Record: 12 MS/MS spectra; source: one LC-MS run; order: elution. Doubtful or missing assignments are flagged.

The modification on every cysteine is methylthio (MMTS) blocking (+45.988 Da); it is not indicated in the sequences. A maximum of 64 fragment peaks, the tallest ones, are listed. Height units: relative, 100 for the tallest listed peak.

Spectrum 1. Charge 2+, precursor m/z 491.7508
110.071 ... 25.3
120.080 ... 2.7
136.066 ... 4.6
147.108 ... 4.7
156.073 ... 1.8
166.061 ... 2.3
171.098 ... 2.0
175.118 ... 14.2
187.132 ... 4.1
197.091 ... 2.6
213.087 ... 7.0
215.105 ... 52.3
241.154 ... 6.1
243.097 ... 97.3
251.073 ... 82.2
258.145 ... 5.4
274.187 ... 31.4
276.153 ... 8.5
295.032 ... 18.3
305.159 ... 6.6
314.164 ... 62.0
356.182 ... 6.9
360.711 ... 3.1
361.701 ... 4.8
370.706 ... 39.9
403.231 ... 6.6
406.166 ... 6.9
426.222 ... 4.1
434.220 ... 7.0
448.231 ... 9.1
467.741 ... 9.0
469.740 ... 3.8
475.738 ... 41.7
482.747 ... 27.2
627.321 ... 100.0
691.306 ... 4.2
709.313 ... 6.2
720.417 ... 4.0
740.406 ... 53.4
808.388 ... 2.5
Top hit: (+26.02)-SEIHSEVR
Posterior probability: 45%
Not ruled out: something unlisted (55%)
Precursor neutral mass: 981.487 Da
Identified fragments:
110.071	imm(H)
175.118	y1+
215.105	a2+
243.097	b2+
274.187	y2+
305.159	y5-H2O++
314.164	y5++
356.182	b3+
361.701	y6-H2O++
370.706	y6++
403.231	y3+
426.222	y7-H2O++
482.747	prec-H2O++
627.321	y5+
691.306	b6-H2O+
709.313	b6+
740.406	y6+
808.388	b7+

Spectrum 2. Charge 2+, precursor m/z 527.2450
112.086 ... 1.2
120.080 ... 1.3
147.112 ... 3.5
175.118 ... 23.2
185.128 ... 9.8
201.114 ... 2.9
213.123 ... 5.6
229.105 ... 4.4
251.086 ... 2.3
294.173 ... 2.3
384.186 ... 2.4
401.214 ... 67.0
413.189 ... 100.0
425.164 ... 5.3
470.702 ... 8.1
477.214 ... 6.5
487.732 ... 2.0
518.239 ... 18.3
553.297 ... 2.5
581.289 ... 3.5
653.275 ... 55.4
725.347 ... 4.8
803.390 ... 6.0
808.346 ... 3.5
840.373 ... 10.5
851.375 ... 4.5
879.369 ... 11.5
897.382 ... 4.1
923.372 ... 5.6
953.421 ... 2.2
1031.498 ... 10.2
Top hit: IDSSIDPER with a sodium ion in place of a proton (+21.982 Da); the site is not settled
Posterior probability: 90%
Not ruled out: none in contention
Taxon: Heligmosomoides polygyrus | Precursor neutral mass: 1052.475 Da
Identified fragments:
112.086	imm(R-NH3)
175.118	y1+
384.186	y3-NH3+
401.214	y3+
425.164	b4+
470.702	y8++
518.239	prec-H2O++
653.275	b6+
803.390	y7+
851.375	a8+
879.369	b8+
923.372	y8-NH3+

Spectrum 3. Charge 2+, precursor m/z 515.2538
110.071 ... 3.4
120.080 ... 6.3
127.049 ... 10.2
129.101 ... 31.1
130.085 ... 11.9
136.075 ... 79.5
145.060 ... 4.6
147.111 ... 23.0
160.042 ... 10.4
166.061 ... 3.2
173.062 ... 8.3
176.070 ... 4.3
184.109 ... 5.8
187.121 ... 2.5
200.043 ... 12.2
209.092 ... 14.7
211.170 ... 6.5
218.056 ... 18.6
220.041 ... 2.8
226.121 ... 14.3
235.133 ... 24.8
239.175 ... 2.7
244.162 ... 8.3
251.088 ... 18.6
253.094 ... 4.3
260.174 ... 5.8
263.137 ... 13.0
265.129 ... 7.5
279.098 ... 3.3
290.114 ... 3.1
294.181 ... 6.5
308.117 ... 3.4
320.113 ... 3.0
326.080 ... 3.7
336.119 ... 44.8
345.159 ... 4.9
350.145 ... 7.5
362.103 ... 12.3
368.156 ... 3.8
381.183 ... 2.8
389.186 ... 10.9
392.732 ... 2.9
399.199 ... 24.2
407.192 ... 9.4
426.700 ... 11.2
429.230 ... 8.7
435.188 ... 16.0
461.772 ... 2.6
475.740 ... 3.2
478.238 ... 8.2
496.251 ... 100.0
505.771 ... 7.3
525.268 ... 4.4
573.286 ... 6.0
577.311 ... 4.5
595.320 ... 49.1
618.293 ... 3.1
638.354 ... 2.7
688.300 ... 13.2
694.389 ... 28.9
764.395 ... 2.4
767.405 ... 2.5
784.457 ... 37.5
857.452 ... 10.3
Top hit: GDYVVPHDK
Posterior probability: 99%
Not ruled out: none in contention
Modified residues: none | Calculated monoisotopic mass: 1028.4927 Da | Mass error: +0.3 ppm | Explained intensity: 59% | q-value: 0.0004 | Taxon: Heligmosomoides polygyrus | Precursor neutral mass: 1028.493 Da | Order not fixed by the main ion series: G1-D2, H7-D8
Identified fragments:
110.071	imm(H)
129.101	y1-H2O+
130.085	y1-NH3+
136.075	imm(Y)
145.060	a2+
147.111	y1+
253.094	int(HD)
263.137	int(YV)
279.098	int(DY)
336.119	b3+
350.145	int(PHD)
399.199	y3+
407.192	a4+
429.230	y7++
435.188	b4+
478.238	y4-H2O+
496.251	y4+
577.311	y5-H2O+
595.320	y5+
694.389	y6+
857.452	y7+

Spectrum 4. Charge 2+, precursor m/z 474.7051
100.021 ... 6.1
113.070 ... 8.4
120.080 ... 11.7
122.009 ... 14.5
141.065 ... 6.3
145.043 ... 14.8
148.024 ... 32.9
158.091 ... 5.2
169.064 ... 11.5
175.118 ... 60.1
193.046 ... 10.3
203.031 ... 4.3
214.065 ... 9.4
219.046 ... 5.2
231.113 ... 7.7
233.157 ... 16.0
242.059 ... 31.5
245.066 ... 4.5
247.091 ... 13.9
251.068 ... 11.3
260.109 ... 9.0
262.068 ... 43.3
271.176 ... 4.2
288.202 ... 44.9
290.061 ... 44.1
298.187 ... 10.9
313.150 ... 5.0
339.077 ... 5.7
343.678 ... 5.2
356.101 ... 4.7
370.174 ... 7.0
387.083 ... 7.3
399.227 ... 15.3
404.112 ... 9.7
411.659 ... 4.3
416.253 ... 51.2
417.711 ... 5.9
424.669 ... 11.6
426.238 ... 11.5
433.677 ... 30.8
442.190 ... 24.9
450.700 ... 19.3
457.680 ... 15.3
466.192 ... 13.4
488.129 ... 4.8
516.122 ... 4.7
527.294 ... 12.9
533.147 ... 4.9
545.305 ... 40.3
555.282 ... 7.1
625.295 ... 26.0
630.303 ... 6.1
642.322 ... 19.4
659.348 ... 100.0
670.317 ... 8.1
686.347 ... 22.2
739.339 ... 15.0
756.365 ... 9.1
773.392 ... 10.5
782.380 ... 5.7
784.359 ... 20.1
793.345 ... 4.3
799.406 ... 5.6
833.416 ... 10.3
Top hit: (+26.02)-CNNEQLR
Posterior probability: 85%
Not ruled out: something unlisted (15%)
Modified residues: an acetaldehyde adduct on the N-terminus | Calculated monoisotopic mass: 947.3953 Da | Mass error: +0.3 ppm | Explained intensity: 47% | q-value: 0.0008 | Taxon: Heligmosomoides polygyrus | Precursor neutral mass: 947.396 Da | Order not fixed by the main ion series: none
Identified fragments:
148.024	a1+
158.091	y1-NH3+
175.118	y1+
262.068	a2+
271.176	y2-NH3+
288.202	y2+
290.061	b2+
387.083	b3-NH3+
399.227	y3-NH3+
404.112	b3+
466.192	prec-NH3++
516.122	b4-NH3+
527.294	y4-H2O+
533.147	b4+
545.305	y4+
642.322	y5-NH3+
659.348	y5+
756.365	y6-NH3+
773.392	y6+

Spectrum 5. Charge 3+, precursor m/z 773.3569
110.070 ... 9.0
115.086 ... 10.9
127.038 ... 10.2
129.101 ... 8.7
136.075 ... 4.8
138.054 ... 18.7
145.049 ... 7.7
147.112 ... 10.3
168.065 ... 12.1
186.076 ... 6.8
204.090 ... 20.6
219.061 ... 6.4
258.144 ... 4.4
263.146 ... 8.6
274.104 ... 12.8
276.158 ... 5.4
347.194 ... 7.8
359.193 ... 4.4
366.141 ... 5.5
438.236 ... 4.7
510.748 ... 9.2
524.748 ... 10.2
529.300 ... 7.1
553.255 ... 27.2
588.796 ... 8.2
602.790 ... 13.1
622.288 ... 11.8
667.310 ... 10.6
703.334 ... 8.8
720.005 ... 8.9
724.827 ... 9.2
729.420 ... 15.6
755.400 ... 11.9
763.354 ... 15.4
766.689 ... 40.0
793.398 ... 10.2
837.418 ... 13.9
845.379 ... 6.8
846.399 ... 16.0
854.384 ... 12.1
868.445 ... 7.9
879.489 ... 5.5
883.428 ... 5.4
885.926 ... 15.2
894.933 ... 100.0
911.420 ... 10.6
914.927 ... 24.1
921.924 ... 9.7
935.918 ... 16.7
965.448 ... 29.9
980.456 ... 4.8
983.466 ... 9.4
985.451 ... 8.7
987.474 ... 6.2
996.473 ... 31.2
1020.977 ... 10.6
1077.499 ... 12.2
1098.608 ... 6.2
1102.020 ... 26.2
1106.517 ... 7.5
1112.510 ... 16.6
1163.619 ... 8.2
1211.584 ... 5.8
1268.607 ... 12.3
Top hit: ASDLTHSAQHGVEDTTGYVAEK via the M+2 peak
Posterior probability: 90%
Not ruled out: none in contention
Modified residues: none | Calculated monoisotopic mass: 2315.0666 Da | Explained intensity: 46% | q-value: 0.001 | Taxon: Heligmosomoides polygyrus | Precursor neutral mass: 2317.049 Da (M+2 peak) | Order not fixed by the main ion series: A1-S2, S7-Q9, T15-G17
Identified fragments:
110.070	imm(H)
129.101	y1-H2O+
136.075	imm(Y)
147.112	y1+
258.144	y2-H2O+
274.104	b3+
276.158	y2+
347.194	y3+
524.748	b10++
553.255	b11++
602.790	b12++
667.310	b13++
703.334	y13++
720.005	y20+++
724.827	b14++
766.689	prec-H2O+++
845.379	b17-H2O++
846.399	y16++
854.384	b17++
868.445	y8+
883.428	a9+
911.420	b9+
914.927	y17++
935.918	b18++
965.448	y18++
983.466	y9+
985.451	b19++
1020.977	b20++
1112.510	y10+
1211.584	y11+
1268.607	y12+

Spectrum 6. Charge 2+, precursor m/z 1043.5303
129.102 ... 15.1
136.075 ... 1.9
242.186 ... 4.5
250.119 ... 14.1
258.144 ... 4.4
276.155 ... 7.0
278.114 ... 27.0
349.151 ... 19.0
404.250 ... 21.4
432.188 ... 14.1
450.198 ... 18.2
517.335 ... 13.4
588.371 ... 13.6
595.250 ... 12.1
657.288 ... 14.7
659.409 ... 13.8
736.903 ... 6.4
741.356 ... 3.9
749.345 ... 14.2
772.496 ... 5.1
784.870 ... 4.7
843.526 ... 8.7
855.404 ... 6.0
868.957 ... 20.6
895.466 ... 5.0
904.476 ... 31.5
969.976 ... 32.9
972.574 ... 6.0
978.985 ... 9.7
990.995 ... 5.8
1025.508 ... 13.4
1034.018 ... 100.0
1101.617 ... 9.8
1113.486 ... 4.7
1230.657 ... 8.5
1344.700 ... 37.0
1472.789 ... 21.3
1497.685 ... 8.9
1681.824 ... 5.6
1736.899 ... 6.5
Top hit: NYATYKNEEEALAALKEK via the M+1 peak
Posterior probability: 99%
Not ruled out: none in contention
Modified residues: none | Calculated monoisotopic mass: 2084.0426 Da | Explained intensity: 94% | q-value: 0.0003 | Taxon: Heligmosomoides polygyrus | Precursor neutral mass: 2085.046 Da (M+1 peak) | Order not fixed by the main ion series: N1-Y2
Identified fragments:
129.102	y1-H2O+
136.075	imm(Y)
242.186	int(LK)
250.119	a2+
258.144	y2-H2O+
276.155	y2+
278.114	b2+
349.151	b3+
404.250	y3+
432.188	b4-H2O+
450.198	b4+
517.335	y4+
588.371	y5+
595.250	b5-H2O+
657.288	b11++
659.409	y6+
736.903	y13++
741.356	b6+
749.345	b13++
772.496	y7+
784.870	b14++
843.526	y8+
855.404	b7+
868.957	y15++
895.466	y16-H2O++
904.476	y16++
969.976	b17++
972.574	y9+
1034.018	prec-H2O++
1101.617	y10+
1113.486	b9+
1230.657	y11+
1344.700	y12+
1472.789	y13+
1497.685	b13+
1736.899	y15+

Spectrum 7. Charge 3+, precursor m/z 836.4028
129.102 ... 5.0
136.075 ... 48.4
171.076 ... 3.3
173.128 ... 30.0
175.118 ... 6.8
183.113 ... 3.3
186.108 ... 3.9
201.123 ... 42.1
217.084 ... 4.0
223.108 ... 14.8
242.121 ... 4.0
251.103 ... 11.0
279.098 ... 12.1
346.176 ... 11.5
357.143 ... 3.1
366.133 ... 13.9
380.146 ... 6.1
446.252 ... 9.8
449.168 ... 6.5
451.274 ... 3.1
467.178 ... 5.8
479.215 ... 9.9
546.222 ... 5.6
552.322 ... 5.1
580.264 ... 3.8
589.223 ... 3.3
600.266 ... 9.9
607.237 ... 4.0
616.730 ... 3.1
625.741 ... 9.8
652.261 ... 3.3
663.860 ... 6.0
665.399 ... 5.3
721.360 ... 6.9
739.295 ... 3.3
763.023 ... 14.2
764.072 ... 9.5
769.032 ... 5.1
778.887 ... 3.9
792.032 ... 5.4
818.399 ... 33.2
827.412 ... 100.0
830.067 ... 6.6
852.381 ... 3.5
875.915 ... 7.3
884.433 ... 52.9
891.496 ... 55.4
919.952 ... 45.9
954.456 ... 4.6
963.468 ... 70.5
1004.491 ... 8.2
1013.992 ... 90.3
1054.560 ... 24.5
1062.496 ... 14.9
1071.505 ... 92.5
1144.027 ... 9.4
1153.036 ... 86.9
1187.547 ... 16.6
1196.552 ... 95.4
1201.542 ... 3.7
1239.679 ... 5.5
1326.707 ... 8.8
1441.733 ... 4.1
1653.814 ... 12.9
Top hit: ISYDTSANPDDSGKYPELTYIR via the M+2 peak
Posterior probability: 99%
Not ruled out: none in contention
Modified residues: none | Calculated monoisotopic mass: 2504.1707 Da | Explained intensity: 90% | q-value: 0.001 | Taxon: Heligmosomoides polygyrus | Precursor neutral mass: 2506.187 Da (M+2 peak) | Order not fixed by the main ion series: G13-K14, P16-E17, L18-I21
Identified fragments:
136.075	imm(Y)
173.128	a2+
175.118	y1+
183.113	b2-H2O+
201.123	b2+
217.084	int(DT)
223.108	int(SY-CO)
251.103	int(SY)
279.098	int(YD)
346.176	b3-H2O+
366.133	int(SYD)
380.146	int(YDT)
446.252	y7++
467.178	int(SYDT)
479.215	b4+
580.264	b5+
600.266	int(PDDSGK)
663.860	y11++
665.399	y5+
769.032	y20+++
778.887	y13++
818.399	y14-H2O++
827.412	y14++
852.381	b8+
875.915	y15-NH3++
884.433	y15++
891.496	y7+
919.952	y16++
954.456	y17-H2O++
963.468	y17++
1013.992	y18++
1054.560	y8+
1062.496	y19-H2O++
1071.505	y19++
1144.027	y20-H2O++
1153.036	y20++
1187.547	y21-H2O++
1196.552	y21++
1239.679	y10+
1326.707	y11+
1441.733	y12+
1653.814	y14+

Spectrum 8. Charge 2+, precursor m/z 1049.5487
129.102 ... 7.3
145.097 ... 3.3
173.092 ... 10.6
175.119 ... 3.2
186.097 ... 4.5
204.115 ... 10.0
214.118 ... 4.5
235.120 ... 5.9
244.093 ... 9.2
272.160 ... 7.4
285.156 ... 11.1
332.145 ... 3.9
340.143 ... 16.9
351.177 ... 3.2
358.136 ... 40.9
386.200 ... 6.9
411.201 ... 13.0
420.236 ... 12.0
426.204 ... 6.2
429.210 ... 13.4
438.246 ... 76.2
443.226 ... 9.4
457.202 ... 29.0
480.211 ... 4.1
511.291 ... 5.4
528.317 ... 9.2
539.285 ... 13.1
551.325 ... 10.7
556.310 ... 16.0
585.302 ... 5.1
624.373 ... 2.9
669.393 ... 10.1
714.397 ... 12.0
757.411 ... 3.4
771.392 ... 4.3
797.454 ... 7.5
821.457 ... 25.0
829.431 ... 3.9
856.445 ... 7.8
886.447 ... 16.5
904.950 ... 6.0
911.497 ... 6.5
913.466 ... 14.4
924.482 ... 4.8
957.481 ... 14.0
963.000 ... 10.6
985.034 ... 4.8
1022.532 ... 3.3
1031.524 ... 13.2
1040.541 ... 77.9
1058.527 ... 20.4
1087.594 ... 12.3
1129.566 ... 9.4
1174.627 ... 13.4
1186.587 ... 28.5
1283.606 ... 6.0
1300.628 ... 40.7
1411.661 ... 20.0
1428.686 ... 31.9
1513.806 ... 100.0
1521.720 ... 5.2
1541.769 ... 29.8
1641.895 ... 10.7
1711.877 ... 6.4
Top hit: ENNVKPIESPSMSGGLLAVR
Posterior probability: 80%
Not ruled out: something unlisted (20%)
Precursor neutral mass: 2097.083 Da
Identified fragments:
175.119	y1+
244.093	b2+
358.136	b3+
429.210	a4+
457.202	b4+
585.302	b5+
757.411	y15++
821.457	y16++
924.482	b8+
985.034	y19++
1040.541	prec-H2O++
1087.594	y11+
1174.627	y12+
1513.806	y15+
1641.895	y16+

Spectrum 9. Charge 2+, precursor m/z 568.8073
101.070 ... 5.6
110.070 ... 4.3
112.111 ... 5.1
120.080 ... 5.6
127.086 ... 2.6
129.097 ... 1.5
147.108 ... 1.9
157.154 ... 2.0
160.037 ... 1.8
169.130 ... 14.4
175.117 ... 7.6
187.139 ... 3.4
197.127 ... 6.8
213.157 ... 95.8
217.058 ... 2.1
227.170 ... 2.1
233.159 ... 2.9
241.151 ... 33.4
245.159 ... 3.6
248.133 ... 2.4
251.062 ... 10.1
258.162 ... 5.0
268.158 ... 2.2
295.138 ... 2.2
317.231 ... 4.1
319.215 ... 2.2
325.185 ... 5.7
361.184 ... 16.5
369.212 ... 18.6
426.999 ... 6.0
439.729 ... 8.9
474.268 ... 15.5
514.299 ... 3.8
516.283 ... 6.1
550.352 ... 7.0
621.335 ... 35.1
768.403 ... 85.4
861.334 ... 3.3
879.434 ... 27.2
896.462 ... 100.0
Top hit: (+26.02)-TLQFFIGER
Posterior probability: 85%
Not ruled out: something unlisted (15%)
Modified residues: an acetaldehyde adduct on the N-terminus | Calculated monoisotopic mass: 1135.6026 Da | Mass error: -2.2 ppm | Explained intensity: 81% | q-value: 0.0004 | Precursor neutral mass: 1135.600 Da | Order not fixed by the main ion series: T1-L2, G7-E8
Identified fragments:
101.070	imm(Q)
120.080	imm(F)
175.117	y1+
213.157	a2+
241.151	b2+
361.184	y3+
369.212	b3+
439.729	y7-H2O++
474.268	y4+
516.283	b4+
621.335	y5+
768.403	y6+
879.434	y7-NH3+
896.462	y7+

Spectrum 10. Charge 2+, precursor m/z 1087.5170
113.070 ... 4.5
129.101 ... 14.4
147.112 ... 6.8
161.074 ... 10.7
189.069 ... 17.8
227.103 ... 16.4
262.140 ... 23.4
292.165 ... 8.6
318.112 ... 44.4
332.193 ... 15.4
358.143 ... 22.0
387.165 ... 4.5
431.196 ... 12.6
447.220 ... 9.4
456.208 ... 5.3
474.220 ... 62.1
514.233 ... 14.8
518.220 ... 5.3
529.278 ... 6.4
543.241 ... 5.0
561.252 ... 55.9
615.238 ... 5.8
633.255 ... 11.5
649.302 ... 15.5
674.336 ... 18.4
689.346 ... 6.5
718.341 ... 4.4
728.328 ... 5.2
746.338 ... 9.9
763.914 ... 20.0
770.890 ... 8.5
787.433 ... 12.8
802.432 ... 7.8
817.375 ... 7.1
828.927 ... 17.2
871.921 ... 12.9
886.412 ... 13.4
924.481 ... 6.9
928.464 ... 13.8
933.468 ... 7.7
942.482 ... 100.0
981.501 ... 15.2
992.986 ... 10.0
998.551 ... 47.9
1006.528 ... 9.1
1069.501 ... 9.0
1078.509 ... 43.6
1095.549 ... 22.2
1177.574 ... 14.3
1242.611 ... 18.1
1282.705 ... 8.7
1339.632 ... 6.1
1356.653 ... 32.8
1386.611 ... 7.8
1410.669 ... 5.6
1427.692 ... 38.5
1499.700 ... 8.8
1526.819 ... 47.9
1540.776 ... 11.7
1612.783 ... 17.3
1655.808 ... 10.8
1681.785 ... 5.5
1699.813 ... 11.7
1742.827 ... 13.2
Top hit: GMELSDLANFNGHLLSPDDK via the M+1 peak
Posterior probability: 99%
Not ruled out: none in contention
Modified residues: none | Calculated monoisotopic mass: 2172.0157 Da | Explained intensity: 55% | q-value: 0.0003 | Precursor neutral mass: 2173.019 Da (M+1 peak) | Order not fixed by the main ion series: G1-M2, P17-D18
Identified fragments:
129.101	y1-H2O+
147.112	y1+
161.074	a2+
189.069	b2+
262.140	y2+
318.112	b3+
431.196	b4+
456.208	y4-H2O+
474.220	y4+
543.241	y5-H2O+
561.252	y5+
615.238	b6-H2O+
633.255	b6+
674.336	y6+
718.341	a7+
728.328	b7-H2O+
746.338	b7+
770.890	y14++
817.375	b8+
871.921	y16++
924.481	y8+
928.464	y17++
981.501	y9+
992.986	y18++
1095.549	y10+
1242.611	y11+
1339.632	y12-NH3+
1356.653	y12+
1386.611	b13+
1410.669	y13-NH3+
1427.692	y13+
1499.700	b14+
1540.776	y14+
1612.783	b15+
1655.808	y15+
1699.813	b16+
1742.827	y16+

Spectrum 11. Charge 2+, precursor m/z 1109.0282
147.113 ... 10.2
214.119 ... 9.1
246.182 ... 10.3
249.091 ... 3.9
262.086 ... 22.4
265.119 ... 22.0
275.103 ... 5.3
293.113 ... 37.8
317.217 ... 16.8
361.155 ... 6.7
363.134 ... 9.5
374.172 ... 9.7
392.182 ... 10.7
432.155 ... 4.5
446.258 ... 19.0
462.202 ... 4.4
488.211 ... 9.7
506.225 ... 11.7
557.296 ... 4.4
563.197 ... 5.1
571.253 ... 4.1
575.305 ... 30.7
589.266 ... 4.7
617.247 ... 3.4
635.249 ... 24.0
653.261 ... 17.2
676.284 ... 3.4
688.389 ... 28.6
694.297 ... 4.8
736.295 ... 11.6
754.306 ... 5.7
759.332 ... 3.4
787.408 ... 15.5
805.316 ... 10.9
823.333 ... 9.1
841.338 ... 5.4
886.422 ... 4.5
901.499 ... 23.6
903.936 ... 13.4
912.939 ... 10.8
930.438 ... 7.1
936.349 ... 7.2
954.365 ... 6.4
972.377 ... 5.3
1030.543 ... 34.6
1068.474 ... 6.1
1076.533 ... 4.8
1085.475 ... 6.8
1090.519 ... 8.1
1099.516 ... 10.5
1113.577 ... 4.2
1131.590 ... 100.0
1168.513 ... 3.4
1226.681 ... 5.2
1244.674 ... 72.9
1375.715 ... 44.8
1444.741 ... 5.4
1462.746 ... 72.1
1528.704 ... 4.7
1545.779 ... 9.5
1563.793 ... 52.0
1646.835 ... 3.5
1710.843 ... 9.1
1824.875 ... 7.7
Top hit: EYVNM(+15.99)TSMLTENVIEEAVK via the M+1 peak
Posterior probability: 99%
Not ruled out: none in contention
Modified residues: oxidation on M5 | Calculated monoisotopic mass: 2215.0388 Da | Explained intensity: 90% | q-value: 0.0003 | Taxon: Heligmosomoides polygyrus | Precursor neutral mass: 2216.042 Da (M+1 peak) | Order not fixed by the main ion series: E1-Y2, N12-V13
Identified fragments:
147.113	y1+
214.119	int(VN)
246.182	y2+
249.091	int(M(+15.99)T)
262.086	int(NM(+15.99))
265.119	a2+
275.103	b2-H2O+
293.113	b2+
317.217	y3+
361.155	int(VNM(+15.99))
363.134	int(NM(+15.99)T)
374.172	b3-H2O+
392.182	b3+
446.258	y4+
462.202	int(VNM(+15.99)T)
488.211	b4-H2O+
506.225	b4+
557.296	y5-H2O+
575.305	y5+
589.266	b5-CH4SO+
635.249	b5-H2O+
653.261	b5+
688.389	y6+
736.295	b6-H2O+
754.306	b6+
823.333	b7-H2O+
841.338	b7+
901.499	y8+
903.936	y16-H2O++
912.939	y16++
954.365	b8-H2O+
972.377	b8+
1030.543	y9+
1076.533	prec-CH4SO++
1085.475	b9+
1099.516	prec-H2O++
1113.577	y10-H2O+
1131.590	y10+
1168.513	b10-H2O+
1244.674	y11+
1375.715	y12+
1444.741	y13-H2O+
1462.746	y13+
1545.779	y14-H2O+
1563.793	y14+
1646.835	y15-CH4SO+
1710.843	y15+
1824.875	y16+

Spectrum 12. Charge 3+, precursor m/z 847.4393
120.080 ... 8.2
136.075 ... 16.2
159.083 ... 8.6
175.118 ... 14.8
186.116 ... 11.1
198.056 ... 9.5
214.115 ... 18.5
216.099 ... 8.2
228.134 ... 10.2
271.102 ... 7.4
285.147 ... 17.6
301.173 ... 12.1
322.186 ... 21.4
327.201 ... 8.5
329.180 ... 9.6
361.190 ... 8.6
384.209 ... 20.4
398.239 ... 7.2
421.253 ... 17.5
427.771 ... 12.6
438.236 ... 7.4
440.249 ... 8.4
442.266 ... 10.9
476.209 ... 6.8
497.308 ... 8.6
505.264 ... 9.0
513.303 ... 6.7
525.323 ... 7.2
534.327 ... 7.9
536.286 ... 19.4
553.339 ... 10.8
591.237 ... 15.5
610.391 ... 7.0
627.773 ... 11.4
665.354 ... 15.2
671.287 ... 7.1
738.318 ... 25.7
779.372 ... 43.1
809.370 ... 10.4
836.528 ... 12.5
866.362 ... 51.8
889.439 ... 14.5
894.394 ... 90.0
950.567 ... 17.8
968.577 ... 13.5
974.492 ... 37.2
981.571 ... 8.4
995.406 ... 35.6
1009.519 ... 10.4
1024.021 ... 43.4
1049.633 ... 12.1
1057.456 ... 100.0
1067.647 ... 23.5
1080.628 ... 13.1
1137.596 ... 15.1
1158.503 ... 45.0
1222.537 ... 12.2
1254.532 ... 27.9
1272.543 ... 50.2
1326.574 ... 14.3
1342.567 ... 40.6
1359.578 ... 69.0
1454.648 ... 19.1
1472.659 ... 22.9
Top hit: QGNSLLLAVNVLASTYDNEDVFR via the M+2 peak
Posterior probability: 85%
Not ruled out: something unlisted (15%)
Modified residues: none | Calculated monoisotopic mass: 2537.2762 Da | Explained intensity: 30% | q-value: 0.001 | Taxon: Heligmosomoides polygyrus | Precursor neutral mass: 2539.296 Da (M+2 peak) | Order not fixed by the main ion series: Q1-S14, N18-E19
Identified fragments:
120.080	imm(F)
136.075	imm(Y)
175.118	y1+
322.186	y2+
327.201	int(NVL)
398.239	int(LAVN)
421.253	y3+
536.286	y4+
779.372	y6+
894.394	y7+
1057.456	y8+
1158.503	y9+

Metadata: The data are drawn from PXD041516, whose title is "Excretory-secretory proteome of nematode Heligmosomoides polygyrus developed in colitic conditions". Source organism: Heligmosomoides polygyrus bakeri. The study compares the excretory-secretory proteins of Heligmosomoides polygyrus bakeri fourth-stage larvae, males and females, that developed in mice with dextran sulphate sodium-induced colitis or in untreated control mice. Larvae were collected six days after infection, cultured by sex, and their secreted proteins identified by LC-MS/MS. Experimental condition: material: excretory-secretory products; time: L4 stage (6 days post infection). Digestion was done with trypsin. The peptides were measured on LTQ Orbitrap Elite.